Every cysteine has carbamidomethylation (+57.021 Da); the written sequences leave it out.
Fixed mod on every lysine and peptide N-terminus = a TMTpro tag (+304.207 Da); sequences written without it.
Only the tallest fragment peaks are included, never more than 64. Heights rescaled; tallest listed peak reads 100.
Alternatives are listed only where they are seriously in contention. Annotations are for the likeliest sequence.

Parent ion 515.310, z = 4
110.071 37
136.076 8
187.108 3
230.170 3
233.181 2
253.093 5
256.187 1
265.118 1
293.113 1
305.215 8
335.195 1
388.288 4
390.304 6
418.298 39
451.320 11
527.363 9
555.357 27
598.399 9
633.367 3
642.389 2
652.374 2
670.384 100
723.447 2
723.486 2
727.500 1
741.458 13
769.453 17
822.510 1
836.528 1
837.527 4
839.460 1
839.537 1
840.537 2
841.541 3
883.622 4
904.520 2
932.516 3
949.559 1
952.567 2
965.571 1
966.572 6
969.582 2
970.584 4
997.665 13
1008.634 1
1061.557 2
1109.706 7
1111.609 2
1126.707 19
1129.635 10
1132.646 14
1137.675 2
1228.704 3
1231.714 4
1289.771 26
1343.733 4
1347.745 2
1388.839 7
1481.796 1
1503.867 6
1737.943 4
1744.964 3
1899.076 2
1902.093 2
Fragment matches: 451.320: y1; 883.622: y2; 997.665: y3; 1126.707: y4; 1289.771: y5; 1388.839: y6; 1503.867: y7; 418.298: b1; 555.357: b2; 670.384: b3; 769.453: b4; 932.516: b5; 1061.557: b6; 652.374: b3-18; 390.304: a1; 527.363: a2; 642.389: a3; 741.458: a4; 904.520: a5; 253.093: internal HD; 265.118: internal YE-28; 293.113: internal YE; 839.460: internal YENK; 110.071: imm. H; 136.076: imm. Y; 305.215: tag ion
Best candidate: LHDVYENKK (prob. 0.99)
Mods: only the fixed ones | Intensity explained: 76% | Backbone bonds with an ion: 8 of 8 | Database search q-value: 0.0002 | Neutral mass: 2057.211 Da | Residues whose order the peaks leave open: none

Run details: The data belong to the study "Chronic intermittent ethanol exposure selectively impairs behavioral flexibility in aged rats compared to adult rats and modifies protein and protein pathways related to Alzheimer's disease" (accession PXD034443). Taxonomy: Rattus norvegicus. Sample details: material: hippocampus; time: aged (70 weeks old at start); tmt mix: ethanol gavage and water gavage rats; fraction: 9. Protease used: trypsin. MS instrument: Q Exactive HF.